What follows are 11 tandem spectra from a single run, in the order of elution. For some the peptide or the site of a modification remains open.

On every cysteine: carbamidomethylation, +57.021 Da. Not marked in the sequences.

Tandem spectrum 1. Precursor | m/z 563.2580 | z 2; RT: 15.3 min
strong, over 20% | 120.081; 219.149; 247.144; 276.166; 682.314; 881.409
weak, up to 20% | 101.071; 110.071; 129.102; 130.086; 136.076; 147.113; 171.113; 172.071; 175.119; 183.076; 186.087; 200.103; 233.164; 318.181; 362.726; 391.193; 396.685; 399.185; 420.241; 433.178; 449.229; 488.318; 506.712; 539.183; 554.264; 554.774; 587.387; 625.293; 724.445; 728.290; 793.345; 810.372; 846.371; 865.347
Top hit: IFHDGDMYK
How sure: 75%
Assigned peaks:
  110.07 imm H
  120.08 imm F
  129.10 y1-H2O
  130.09 y1-NH3
  136.08 imm Y
  147.11 y1
  233.16 a2
  433.18 y7++
  506.71 y8++
  728.29 y6
  865.35 y7

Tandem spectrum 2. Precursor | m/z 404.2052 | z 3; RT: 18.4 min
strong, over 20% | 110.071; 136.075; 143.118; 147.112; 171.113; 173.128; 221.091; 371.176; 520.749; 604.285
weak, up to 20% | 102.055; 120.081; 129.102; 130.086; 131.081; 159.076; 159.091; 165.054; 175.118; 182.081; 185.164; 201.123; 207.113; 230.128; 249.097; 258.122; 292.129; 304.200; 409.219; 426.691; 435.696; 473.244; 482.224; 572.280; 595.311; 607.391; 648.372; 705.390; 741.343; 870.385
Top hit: GLGLEHMNSPR
How sure: 99%
Assigned peaks:
  102.06 imm E
  110.07 imm H
  143.12 a2
  171.11 b2
  175.12 y1
  371.18 y6++
  426.69 y7-H2O++
  435.70 y7++
  473.24 y4
  520.75 y9++
  604.29 y5
  741.34 y6
  870.39 y7

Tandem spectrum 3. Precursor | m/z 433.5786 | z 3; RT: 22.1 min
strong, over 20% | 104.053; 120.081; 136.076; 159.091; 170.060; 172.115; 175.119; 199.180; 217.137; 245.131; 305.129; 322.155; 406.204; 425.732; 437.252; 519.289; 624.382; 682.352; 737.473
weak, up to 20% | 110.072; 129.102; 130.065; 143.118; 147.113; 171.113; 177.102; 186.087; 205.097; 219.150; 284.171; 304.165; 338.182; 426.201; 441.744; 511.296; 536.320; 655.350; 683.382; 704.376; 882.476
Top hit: LGFVVQHNVTGK
How sure: 65%
Assigned peaks:
  110.07 imm H
  120.08 imm F
  129.10 y1-H2O
  143.12 a2
  147.11 y1
  171.11 b2
  441.74 y8++
  655.35 y6
  882.48 y8

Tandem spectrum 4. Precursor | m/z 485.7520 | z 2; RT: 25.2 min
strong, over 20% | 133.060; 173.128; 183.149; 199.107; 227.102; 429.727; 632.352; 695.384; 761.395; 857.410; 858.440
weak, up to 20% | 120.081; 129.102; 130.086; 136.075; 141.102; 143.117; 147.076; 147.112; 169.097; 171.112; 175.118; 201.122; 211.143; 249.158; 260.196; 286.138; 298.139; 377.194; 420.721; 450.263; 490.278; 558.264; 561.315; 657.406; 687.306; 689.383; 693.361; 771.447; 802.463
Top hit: IGLEYYGR
How sure: 90%
Assigned peaks:
  136.08 imm Y
  143.12 a2
  171.11 b2
  175.12 y1
  377.19 y3-H2O
  558.26 y4
  687.31 y5
  857.41 y7

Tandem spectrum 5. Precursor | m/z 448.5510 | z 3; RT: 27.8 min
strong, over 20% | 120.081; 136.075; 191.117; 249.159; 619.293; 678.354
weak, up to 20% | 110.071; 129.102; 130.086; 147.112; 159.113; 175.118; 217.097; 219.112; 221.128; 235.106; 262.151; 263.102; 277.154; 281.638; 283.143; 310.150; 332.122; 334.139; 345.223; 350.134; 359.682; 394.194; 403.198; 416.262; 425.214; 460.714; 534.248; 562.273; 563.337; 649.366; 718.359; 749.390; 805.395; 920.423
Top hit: LYFDSVGHYSR
How sure: 99%
Assigned peaks:
  110.07 imm H
  120.08 imm F
  136.08 imm Y
  175.12 y1
  235.11 int FD-CO
  249.16 a2
  262.15 y2
  263.10 int FD
  277.15 b2
  281.64 y4++
  310.15 y5++
  332.12 int FDS-H2O
  350.13 int FDS
  359.68 y6++
  394.19 y7-H2O++
  403.20 y7++
  425.21 y3
  460.71 y8++
  534.25 y9++
  562.27 y4
  619.29 y5
  718.36 y6
  805.40 y7
  920.42 y8

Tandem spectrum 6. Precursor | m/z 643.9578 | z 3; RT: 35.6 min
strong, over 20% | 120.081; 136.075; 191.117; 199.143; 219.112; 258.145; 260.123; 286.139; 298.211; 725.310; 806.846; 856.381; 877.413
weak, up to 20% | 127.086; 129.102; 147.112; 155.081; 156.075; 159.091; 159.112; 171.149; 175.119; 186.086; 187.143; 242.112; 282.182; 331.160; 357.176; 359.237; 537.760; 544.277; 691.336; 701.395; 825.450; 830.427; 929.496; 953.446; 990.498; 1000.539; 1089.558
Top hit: AFVYMEDERDAEDAIR
How sure: 90%
Assigned peaks:
  120.08 imm F
  136.08 imm Y
  175.12 y1
  191.12 a2
  219.11 b2
  359.24 y3
  537.76 y9++
  725.31 y12++
  806.85 y13++
  856.38 y14++

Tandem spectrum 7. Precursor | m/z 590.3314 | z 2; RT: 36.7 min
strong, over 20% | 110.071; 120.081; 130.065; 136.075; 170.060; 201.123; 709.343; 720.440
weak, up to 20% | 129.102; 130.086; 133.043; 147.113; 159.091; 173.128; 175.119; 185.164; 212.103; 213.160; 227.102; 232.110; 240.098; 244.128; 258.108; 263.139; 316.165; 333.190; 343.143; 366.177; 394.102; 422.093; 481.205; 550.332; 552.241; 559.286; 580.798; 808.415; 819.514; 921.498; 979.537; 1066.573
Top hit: ISCVGIIVYR
How sure: 99%
Assigned peaks:
  133.04 imm C(cam)
  136.08 imm Y
  173.13 a2
  175.12 y1
  201.12 b2
  343.14 b3-H2O
  550.33 y4
  720.44 y6
  819.51 y7
  979.54 y8
  1066.57 y9

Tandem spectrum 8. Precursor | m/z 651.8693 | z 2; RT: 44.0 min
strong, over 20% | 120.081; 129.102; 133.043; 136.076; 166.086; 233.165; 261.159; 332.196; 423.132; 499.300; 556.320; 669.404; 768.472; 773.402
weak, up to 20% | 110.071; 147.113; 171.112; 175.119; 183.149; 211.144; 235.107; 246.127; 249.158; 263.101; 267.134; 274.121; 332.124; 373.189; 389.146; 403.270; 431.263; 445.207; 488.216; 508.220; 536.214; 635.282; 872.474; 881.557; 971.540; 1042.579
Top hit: FLAVVPETLEGK
How sure: 90%
Assigned peaks:
  120.08 imm F
  129.10 y1-H2O
  147.11 y1
  233.17 a2
  261.16 b2
  332.20 b3
  403.27 a4
  431.26 b4
  773.40 y7
  872.47 y8
  971.54 y9
  1042.58 y10

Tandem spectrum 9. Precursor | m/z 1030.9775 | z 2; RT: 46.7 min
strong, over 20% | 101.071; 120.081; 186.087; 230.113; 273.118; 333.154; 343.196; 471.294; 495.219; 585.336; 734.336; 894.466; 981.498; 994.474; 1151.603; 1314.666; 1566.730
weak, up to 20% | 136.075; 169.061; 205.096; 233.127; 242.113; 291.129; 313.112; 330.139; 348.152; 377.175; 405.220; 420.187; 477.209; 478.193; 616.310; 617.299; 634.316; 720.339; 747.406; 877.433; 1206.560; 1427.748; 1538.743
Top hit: SGPYGQTFRPDNFVFGQSG
How sure: 90%
Assigned peaks:
  101.07 imm Q
  120.08 imm F
  136.08 imm Y
  242.11 b3
  273.12 y3-H2O
  291.13 y3
  330.14 y4-H2O
  333.15 int FGQ
  348.15 y4
  420.19 int FGQS
  477.21 y5-H2O
  478.19 y5-NH3
  495.22 y5
  720.34 int PDNFVF
  734.34 b13++
  994.47 b9
  1206.56 b11
  1538.74 a14
  1566.73 b14

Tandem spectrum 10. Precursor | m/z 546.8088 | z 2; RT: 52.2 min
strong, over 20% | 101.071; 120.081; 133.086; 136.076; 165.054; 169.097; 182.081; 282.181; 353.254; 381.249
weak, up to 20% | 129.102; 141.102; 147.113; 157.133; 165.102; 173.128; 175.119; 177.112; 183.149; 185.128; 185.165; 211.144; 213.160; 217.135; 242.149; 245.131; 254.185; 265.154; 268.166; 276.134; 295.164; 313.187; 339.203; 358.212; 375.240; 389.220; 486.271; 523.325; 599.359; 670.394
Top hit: ALQPIFQIY
How sure: 99%
Assigned peaks:
  101.07 imm Q
  120.08 imm F
  136.08 imm Y
  157.13 a2
  182.08 y1
  185.13 b2
  295.16 y2
  313.19 b3
  339.20 int LQP
  358.21 int PIF
  389.22 int IFQ
  486.27 int QPIF
  523.33 b5
  599.36 int PIFQI
  670.39 b6

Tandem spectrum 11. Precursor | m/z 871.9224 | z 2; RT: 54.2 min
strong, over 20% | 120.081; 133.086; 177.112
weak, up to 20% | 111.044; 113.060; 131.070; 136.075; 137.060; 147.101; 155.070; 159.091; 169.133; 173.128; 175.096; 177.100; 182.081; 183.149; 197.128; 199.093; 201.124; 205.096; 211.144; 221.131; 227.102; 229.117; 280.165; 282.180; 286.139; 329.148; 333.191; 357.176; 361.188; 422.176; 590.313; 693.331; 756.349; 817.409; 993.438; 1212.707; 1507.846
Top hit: DLGADNGLIGQFGVGFY
How sure: 90%
Assigned peaks:
  120.08 imm F
  136.08 imm Y
  182.08 y1
  201.12 a2
  229.12 b2
  286.14 b3
  329.15 y2
  357.18 b4
  361.19 int FGVG
  756.35 b8

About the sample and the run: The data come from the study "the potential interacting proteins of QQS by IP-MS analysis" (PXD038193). The sample was prepared from Arabidopsis thaliana. Recorded for this sample: material: anthers; time: flower stage 12-15; genotype: QQS overexpression (35S:QQS-Flag); extract: anti-FLAG immunoprecipitation. The protease here was trypsin. Fragment spectra were generated by HCD and measured on LTQ.